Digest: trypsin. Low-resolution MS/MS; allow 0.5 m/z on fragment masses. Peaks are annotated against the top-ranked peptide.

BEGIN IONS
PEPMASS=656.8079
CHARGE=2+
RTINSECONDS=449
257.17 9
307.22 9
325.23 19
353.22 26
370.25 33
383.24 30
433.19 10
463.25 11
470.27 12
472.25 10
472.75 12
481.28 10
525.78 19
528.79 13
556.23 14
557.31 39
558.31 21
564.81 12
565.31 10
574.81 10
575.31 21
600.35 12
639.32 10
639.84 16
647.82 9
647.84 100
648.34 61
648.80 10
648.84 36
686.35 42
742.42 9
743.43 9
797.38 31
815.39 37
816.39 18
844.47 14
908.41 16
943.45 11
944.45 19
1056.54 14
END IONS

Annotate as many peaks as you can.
[(257.17, "b2"), (353.22, "b3-NH3"), (370.25, "b3"), (383.24, "y3"), (470.27, "y4"), (472.25, "y8++"), (481.28, "b4-NH3"), (528.79, "y9++"), (557.31, "y5"), (647.84, "precursor-H2O++"), (686.35, "y6"), (815.39, "y7"), (816.39, "y7 13C"), (943.45, "y8"), (1056.54, "y9")]

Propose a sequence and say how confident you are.
QQLQEESSHVQ, 0.99